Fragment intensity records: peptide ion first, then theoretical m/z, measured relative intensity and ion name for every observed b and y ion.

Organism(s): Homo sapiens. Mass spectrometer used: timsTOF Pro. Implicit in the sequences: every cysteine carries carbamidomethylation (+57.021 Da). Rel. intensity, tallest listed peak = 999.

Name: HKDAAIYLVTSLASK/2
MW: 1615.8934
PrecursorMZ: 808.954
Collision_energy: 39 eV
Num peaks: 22
234.145 244 y2
266.161 696 b2
305.182 202 y3
381.188 144 b3
418.266 308 y4
452.225 361 b4
505.298 542 y5
523.262 436 b5
606.346 255 y6
636.346 999 b6
705.414 239 y7
799.410 276 b7
818.498 175 y8
912.494 202 b8
981.562 53 y9
1011.562 372 b9
1094.646 138 y10
1165.683 239 y11
1236.720 202 y12
1351.747 64 y13
1383.763 58 b13
1479.842 58 y14

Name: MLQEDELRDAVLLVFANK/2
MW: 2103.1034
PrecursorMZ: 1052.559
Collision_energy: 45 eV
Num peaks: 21
261.156 391 y2
332.193 596 y3
373.190 626 b3
479.261 951 y4
502.233 229 b4
578.330 253 y5
617.260 415 b5
691.414 999 y6
746.303 259 b6
804.498 253 y7
859.387 235 b7
903.566 409 y8
974.603 156 y9
1015.488 175 b8
1089.630 253 y10
1130.515 156 b9
1245.731 156 y11
1300.620 66 b11
1413.704 271 b12
1526.788 241 b13
1602.885 217 y14

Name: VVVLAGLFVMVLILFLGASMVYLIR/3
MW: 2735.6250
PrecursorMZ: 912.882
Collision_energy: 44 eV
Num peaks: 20
298.213 535 b3
401.287 785 y3
411.297 410 b4
482.334 999 b5
539.355 821 b6
561.821 892 y10(2+)
564.350 857 y4
652.439 428 b7
663.419 963 y5
794.459 892 y6
881.491 928 y7
898.576 214 b9
952.528 392 y8
1009.550 874 y9
1029.617 946 b10
1122.634 178 y10
1241.769 821 b12
1269.702 410 y11
1354.853 517 b13
1382.786 196 y12

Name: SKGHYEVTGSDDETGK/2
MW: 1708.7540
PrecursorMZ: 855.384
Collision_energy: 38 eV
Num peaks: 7
305.182 461 y3
434.225 807 y4
801.389 538 b7
909.380 672 y9
1008.448 999 y10
1137.491 269 y11
1405.587 250 b13

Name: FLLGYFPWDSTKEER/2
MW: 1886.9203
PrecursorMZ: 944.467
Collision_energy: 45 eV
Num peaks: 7
431.265 999 b4
594.329 526 b5
741.397 310 b6
864.406 338 y7
1147.538 688 y9
1294.606 135 y10
1514.691 149 y12

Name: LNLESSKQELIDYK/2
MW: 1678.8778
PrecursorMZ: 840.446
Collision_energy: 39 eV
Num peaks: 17
228.134 319 b2
310.176 833 y2
341.218 319 b3
425.203 985 y3
470.261 708 b4
538.287 999 y4
557.293 319 b5
651.371 666 y5
772.420 347 b7
780.414 874 y6
908.472 139 y7
1036.567 708 y8
1123.599 305 y9
1142.605 139 b10
1210.631 166 y10
1255.689 291 b11
1370.716 139 b12

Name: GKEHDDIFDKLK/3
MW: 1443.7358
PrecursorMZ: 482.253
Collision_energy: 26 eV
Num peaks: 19
260.197 321 y2
284.130 487 b5(2+)
325.697 382 y5(2+)
341.643 438 b6(2+)
388.292 290 y3
398.185 475 b7(2+)
452.225 284 b4
471.719 278 b8(2+)
503.319 999 y4
567.252 382 b5
593.280 395 b10(2+)
630.317 321 y10(2+)
650.387 444 y5
682.279 679 b6
763.471 284 y6
795.363 160 b7
878.498 240 y7
993.525 154 y8
1057.458 284 b9

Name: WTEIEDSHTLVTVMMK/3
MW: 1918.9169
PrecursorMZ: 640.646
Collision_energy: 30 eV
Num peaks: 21
288.134 178 b2
409.194 562 y3
508.262 244 y4
530.261 348 b4
530.288 407 y9(2+)
550.238 637 b9(2+)
573.804 422 y10(2+)
609.310 407 y5
631.318 318 y11(2+)
695.839 999 y12(2+)
706.838 229 b12(2+)
708.378 200 y6
752.381 326 y13(2+)
816.902 281 y14(2+)
821.462 326 y7
821.893 422 b14(2+)
867.426 74 y15(2+)
887.413 340 b15(2+)
922.510 363 y8
1099.469 229 b9
1212.553 163 b10

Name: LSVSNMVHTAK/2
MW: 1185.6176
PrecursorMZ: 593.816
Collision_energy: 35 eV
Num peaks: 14
300.192 106 b3
319.198 333 y3
387.224 204 b4
456.257 307 y4
501.267 238 b5
555.325 685 y5
632.307 254 b6
686.365 439 y6
800.408 246 y7
868.435 79 b8
887.440 999 y8
969.482 132 b9
986.509 367 y9
1073.541 269 y10

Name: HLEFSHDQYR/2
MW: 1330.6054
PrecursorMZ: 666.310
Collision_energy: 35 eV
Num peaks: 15
251.150 999 b2
338.182 264 y2
380.193 300 b3
466.241 811 y3
527.261 308 b4
581.268 579 y4
614.293 467 b5
718.327 232 y5
751.352 243 b6
805.359 999 y6
866.379 319 b7
952.427 887 y7
1081.470 500 y8
1157.501 51 b9
1194.554 293 y9

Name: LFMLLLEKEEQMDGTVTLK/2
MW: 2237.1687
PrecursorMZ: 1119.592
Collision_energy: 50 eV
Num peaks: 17
261.160 830 b2
361.245 491 y3
392.200 406 b3
460.313 999 y4
505.284 728 b4
561.361 169 y5
618.368 847 b5
618.382 576 y6
731.452 779 b6
733.409 965 y7
860.495 372 b7
864.450 898 y8
992.508 491 y9
1121.551 948 y10
1246.675 339 b10
1378.688 728 y12
1507.731 356 y13